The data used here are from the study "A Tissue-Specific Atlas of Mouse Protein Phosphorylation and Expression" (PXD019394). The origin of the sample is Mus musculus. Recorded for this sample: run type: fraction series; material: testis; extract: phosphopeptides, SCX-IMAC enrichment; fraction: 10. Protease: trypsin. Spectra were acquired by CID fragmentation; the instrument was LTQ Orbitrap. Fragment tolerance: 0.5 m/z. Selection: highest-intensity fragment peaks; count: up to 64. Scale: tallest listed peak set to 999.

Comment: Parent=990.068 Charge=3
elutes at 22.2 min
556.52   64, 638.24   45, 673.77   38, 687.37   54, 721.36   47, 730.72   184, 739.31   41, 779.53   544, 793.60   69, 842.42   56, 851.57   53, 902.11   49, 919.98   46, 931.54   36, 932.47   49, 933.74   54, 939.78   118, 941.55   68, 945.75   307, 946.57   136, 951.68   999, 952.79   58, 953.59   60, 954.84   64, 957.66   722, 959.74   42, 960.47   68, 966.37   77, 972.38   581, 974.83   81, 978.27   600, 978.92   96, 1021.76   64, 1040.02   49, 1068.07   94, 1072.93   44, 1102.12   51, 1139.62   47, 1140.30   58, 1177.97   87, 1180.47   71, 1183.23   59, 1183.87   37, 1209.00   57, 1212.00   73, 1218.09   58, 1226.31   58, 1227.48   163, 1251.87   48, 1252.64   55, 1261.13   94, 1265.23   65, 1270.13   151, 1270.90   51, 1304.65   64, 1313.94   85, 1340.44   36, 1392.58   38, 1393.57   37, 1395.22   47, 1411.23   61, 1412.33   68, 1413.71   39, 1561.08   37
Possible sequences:
1. GGGGNSSSSGSGSGSGSGSPSTGSSGSSSS(+79.97)PGARR | low, 55%
2. GGGGNSSSSGSGSGSGSGSPSTGSSGSSS(+79.97)SPGARR | very low, 15%
Too few site-determining ions to place the modification firmly.
Ions assigned for the first candidate:
556.52   64 [y5], 638.24   45 [?], 673.77   38 [?], 687.37   54 [?], 721.36   47 [?], 730.72   184 [y15(2+) or y16-H3PO4(2+)], 739.31   41 [?], 779.53   544 [y16(2+)], 793.60   69 [?], 842.42   56 [?], 851.57   53 [y18(2+)], 902.11   49 [?], 919.98   46 [?], 931.54   36 [?], 932.47   49 [?], 933.74   54 [?], 939.78   118 [?], 941.55   68 [?], 945.75   307 [?], 946.57   136 [?], 951.68   999 [?], 952.79   58 [?], 953.59   60 [?], 954.84   64 [?], 957.66   722 [p-H3PO4(3+)], 959.74   42 [?], 960.47   68 [?], 966.37   77 [y9-H2O], 972.38   581 [?], 974.83   81 [?], 978.27   600 [?], 978.92   96 [?], 1021.76   64 [?], 1040.02   49 [?], 1068.07   94 [?], 1072.93   44 [?], 1102.12   51 [?], 1139.62   47 [y26(2+)], 1140.30   58 [?], 1177.97   87 [y28-H3PO4(2+)], 1180.47   71 [b16], 1183.23   59 [y27(2+)], 1183.87   37 [?], 1209.00   57 [?], 1212.00   73 [?], 1218.09   58 [?], 1226.31   58 [?], 1227.48   163 [?], 1251.87   48 [?], 1252.64   55 [?], 1261.13   94 [y29-H2O(2+)], 1265.23   65 [?], 1270.13   151 [y29(2+)], 1270.90   51 [?], 1304.65   64 [?], 1313.94   85 [y30(2+)], 1340.44   36 [?], 1392.58   38 [?], 1393.57   37 [?], 1395.22   47 [?], 1411.23   61 [?], 1412.33   68 [?], 1413.71   39 [?], 1561.08   37 [?]